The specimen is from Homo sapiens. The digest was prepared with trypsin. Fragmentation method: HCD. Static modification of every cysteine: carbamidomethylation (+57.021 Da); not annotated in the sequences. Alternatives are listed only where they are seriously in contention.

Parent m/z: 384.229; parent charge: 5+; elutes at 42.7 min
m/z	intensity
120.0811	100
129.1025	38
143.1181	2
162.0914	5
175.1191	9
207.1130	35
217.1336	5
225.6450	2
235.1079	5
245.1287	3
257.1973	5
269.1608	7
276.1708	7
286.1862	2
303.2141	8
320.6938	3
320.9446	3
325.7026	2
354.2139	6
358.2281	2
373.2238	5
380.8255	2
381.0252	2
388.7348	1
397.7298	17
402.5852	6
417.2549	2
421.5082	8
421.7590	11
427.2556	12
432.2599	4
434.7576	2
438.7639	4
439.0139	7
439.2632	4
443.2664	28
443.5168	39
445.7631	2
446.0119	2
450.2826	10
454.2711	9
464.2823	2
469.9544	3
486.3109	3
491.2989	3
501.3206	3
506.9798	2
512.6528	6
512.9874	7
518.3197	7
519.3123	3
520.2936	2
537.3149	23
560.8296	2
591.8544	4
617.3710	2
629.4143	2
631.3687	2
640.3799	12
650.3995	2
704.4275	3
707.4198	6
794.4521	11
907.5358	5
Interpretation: FSFKKPFKLSGLSFKR (confidence 0.99)
Theoretical neutral mass: 1916.1036 Da; Share of listed intensity explained: 66%; Backbone bonds with an ion: 14 of 15; Protein match: MARCKS-related protein (MARCKSL1, P49006); Protein positions: 92-107; Observed mass: 1916.109 Da; Residues the ladder does not order: F1-S2
Marked peaks: 120.0811: immonium F | 207.1130: a2 | 537.3149: y4 | 397.7298: y7 2+ | 640.3799: y11 2+ | 427.2556: y11 3+ | 794.4521: y7 | 450.2826: y3 | 454.2711: y8 2+ | 175.1191: y1 | 303.2141: y2 | 518.3197: y9 2+ | 269.1608: y4 2+ | 276.1708: internal-FK | 512.9874: y13 3+ isotope | 354.2139: y6 2+ | 707.4198: y6 | 512.6528: y13 3+ | 235.1079: b2 | 907.5358: y8 | 217.1336: y3-NH3 2+ | 373.2238: internal-KPF | 257.1973: internal-KK | 591.8544: y10 2+ | 501.3206: internal-FKKP | 469.9544: y12 3+ | 491.2989: internal-SFKK | 245.1287: internal-PF | 486.3109: internal-PFKL | 704.4275: y12 2+ | 650.3995: y5 | 325.7026: y5 2+ | 225.6450: y3 2+ | 380.8255: parent-NH3 5+ | 445.7631: y8-NH3 2+ | 381.0252: parent-NH3 5+ isotope | 631.3687: y11-H2O 2+ | 520.2936: y4-NH3 | 286.1862: y2-NH3